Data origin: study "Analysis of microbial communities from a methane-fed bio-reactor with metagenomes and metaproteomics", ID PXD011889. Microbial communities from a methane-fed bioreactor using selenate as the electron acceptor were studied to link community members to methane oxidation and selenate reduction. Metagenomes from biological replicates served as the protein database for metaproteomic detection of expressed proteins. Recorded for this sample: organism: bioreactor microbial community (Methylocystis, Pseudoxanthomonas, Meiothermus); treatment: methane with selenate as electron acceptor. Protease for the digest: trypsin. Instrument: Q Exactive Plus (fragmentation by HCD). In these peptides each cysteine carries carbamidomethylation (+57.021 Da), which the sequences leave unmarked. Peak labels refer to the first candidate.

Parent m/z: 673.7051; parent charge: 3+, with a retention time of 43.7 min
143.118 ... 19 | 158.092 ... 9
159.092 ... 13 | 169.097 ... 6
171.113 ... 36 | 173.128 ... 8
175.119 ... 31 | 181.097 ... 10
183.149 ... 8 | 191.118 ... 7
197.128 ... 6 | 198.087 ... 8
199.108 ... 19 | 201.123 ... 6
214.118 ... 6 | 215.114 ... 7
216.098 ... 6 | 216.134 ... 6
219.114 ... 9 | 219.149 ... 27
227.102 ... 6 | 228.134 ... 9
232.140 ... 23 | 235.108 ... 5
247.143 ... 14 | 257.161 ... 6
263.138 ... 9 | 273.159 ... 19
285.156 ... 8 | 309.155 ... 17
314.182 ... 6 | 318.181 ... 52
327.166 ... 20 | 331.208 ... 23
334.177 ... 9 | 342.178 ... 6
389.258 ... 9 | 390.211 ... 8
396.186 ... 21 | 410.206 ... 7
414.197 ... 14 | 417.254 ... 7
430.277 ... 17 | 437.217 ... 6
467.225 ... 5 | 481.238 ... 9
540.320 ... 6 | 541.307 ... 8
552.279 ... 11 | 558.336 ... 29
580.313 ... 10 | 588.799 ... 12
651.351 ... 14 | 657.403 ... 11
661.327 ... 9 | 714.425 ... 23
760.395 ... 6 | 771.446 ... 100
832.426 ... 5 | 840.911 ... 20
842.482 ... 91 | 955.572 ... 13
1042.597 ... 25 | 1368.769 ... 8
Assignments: 175.119 -> y(1) +R, 232.140 -> y(2) +G, 331.208 -> y(3) +V, 430.277 -> y(4) +V, 558.336 -> y(5) +Q, 657.403 -> y(6) +V, 714.425 -> y(7) +G, 771.446 -> y(8) +G, 842.482 -> y(9) +A, 955.572 -> y(10) +L, 1042.597 -> y(11) +S, 1368.769 -> y(14) +PTQ, 171.113 -> b(2) +VA, 318.181 -> b(3) +F, 417.254 -> b(4) +V, 580.313 -> b(5) +Y, 651.351 -> b(6) +A, 158.092 -> y(1)-NH3, 215.114 -> y(2)-NH3, 314.182 -> y(3)-NH3, 541.307 -> y(5)-NH3, 143.118 -> a(2), 169.097 -> int(AP), 173.128 -> int(SL-CO), 181.097 -> int(PT-H2O), 191.118 -> int(AF-CO), 198.087 -> int(QS-H2O), 199.108 -> int(PT), 201.123 -> int(SL), 214.118 -> int(GGV), 216.098 -> int(QS), 219.114 -> int(AF), 219.149 -> int(FV-CO), 228.134 -> int(VQ), 235.108 -> int(YA), 247.143 -> int(FV), 263.138 -> int(VY), 285.156 -> int(GVQ), 309.155 -> int(PTQ-H2O), 327.166 -> int(PTQ), 334.177 -> int(VYA), 342.178 -> int(GGVQ), 410.206 -> int(FVY), 414.197 -> int(PTQS)
Candidates, best first:
1) VAFVYAPTQSLAGGVQVVGR (prob. 0.99)
Modifications: none
Precursor error: -0.7 ppm
Cleavages seen: 16 of 19
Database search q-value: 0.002
From protein: Methenyltetrahydromethanopterin cyclohydrolase (mch, A0A9W6LQP8)
Residues: 173-192
Order taken from the database: V1-A2, P7-Q9